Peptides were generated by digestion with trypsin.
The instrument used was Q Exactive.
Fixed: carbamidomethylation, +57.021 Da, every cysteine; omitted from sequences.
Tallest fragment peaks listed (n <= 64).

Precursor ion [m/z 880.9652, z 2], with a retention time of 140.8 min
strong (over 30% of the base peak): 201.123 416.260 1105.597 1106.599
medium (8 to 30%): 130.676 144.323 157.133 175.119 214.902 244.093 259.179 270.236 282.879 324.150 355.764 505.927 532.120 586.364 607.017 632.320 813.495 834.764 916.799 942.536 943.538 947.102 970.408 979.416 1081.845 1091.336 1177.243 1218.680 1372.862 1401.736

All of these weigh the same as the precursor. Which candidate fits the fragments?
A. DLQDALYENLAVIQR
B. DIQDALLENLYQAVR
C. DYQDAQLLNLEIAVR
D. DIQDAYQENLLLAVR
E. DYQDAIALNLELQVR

Option: A; peptide: DLQDALYENLAVIQR.

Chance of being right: 0.99
Marked peaks: 175.119 y1; 201.123 a2; 416.260 y3; 586.364 y5; 813.495 y7; 942.536 y8; 943.538 y8 isotope; 1105.597 y9; 1218.680 y10